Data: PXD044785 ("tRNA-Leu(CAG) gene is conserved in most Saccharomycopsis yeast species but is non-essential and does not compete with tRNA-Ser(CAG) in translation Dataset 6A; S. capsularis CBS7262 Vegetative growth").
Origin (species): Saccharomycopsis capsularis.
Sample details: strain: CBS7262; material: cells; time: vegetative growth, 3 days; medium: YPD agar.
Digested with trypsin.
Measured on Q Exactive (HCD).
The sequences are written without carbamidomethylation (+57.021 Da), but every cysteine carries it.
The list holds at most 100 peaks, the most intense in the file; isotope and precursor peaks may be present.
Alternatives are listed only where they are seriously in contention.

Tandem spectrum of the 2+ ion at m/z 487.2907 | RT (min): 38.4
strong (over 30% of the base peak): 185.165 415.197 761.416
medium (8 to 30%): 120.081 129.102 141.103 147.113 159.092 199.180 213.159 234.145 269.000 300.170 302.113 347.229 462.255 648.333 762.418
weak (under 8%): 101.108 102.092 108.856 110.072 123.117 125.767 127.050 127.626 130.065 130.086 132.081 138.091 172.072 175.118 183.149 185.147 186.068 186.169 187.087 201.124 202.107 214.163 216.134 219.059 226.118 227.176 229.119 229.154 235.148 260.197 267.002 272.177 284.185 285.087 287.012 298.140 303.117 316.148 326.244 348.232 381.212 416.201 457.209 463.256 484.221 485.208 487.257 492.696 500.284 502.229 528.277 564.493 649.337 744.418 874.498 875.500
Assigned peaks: 147.113: y1; 234.145: y2; 347.229: y3; 462.255: y4; 648.333: y5; 761.416: y6; 381.212: y6^2; 874.498: y7; 213.159: b2; 326.244: b3; 129.102: y1-H2O; 130.086: y1-NH3; 216.134: y2-H2O; 185.165: a2; 199.180: internal II-CO; 201.124: internal IS; 227.176: internal II; 229.119: internal DI; 272.177: internal IW-CO; 298.140: internal DIS-H2O; 300.170: internal IW; 302.113: internal WD; 316.148: internal DIS; 415.197: internal IWD; 502.229: internal WDIS; 528.277: internal IIWD; 101.108: immonium K; 159.092: immonium W; 186.169: a2 isotope; 214.163: b2 isotope; 235.148: y2 isotope; 303.117: internal WD isotope; 348.232: y3 isotope; 416.201: internal IWD isotope; 463.256: y4 isotope; 649.337: y5 isotope; 762.418: y6 isotope; 875.500: y7 isotope
Peptide: VIIWDISK
Confidence in the match: 0.99
Competing matches: n/a
Modifications: none; Formula: C47H76N10O12; Precursor error: +2.5 ppm; Explained intensity: 81%; Bonds covered: 7 of 7; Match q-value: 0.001; From protein: Hat2 protein (DASC09_061250, A0AAV5QVP9); Stretches of unproven order: none